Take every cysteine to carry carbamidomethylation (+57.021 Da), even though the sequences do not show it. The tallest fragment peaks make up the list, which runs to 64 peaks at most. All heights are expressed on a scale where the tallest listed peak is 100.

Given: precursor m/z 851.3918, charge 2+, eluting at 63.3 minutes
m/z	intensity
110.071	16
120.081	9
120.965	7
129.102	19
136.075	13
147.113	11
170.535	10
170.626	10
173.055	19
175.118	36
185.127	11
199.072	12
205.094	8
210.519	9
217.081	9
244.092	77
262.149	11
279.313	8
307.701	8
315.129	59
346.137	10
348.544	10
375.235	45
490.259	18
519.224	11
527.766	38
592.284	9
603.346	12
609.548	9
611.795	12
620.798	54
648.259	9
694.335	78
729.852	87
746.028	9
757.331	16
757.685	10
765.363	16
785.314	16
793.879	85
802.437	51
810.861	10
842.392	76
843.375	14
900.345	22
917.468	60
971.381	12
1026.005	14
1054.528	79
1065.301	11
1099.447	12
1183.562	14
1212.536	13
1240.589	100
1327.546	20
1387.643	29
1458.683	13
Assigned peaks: 175.118 -> y1+ +R | 262.149 -> y2+ +S | 375.235 -> y3+ +L | 490.259 -> y4+ +D | 603.346 -> y5+ +L | 802.437 -> y7+ +AQ | 917.468 -> y8+ +D | 1054.528 -> y9+ +H | 527.766 -> y9++ | 1183.562 -> y10+ +E | 592.284 -> y10++ | 1240.589 -> y11+ +G | 620.798 -> y11++ | 1387.643 -> y12+ +F | 694.335 -> y12++ | 1458.683 -> y13+ +A | 729.852 -> y13++ | 765.363 -> y14++ +A | 793.879 -> y15++ +G | 173.055 -> b2+ +DG | 244.092 -> b3+ +A | 315.129 -> b4+ +A | 519.224 -> b6+ +FG | 648.259 -> b7+ +E | 785.314 -> b8+ +H | 900.345 -> b9+ +D | 971.381 -> b10+ +A | 1099.447 -> b11+ +Q | 1212.536 -> b12+ +L | 1327.546 -> b13+ +D | 611.795 -> y11-H2O++ | 842.392 -> parent-H2O++ | 110.071 -> immonium H | 120.081 -> immonium F
Putative peptide: DGAAFGEHDAQLDLSR, secure
Modifications: none
Elemental formula: C71H108N22O27
Mass error: -3.7 ppm
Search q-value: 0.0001
Observed mass: 1700.769 Da
Stretches of unproven order: none

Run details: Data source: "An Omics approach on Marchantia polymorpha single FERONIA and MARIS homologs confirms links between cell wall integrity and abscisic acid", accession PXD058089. The material is from Marchantia polymorpha. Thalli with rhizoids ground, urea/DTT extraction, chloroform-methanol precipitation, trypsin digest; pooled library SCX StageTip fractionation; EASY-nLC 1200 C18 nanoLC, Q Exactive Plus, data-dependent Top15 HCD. Sample conditions: run type: fraction series; material: thallus with rhizoids; pooled conditions: Tak-1, Tak-2, Mpfer-1, Mpmri-1; extract: strong cation exchange fractionation; fraction: SCX fraction 6. Digestion of the proteins employed trypsin. Fragmentation by HCD; spectra measured on Q Exactive Plus.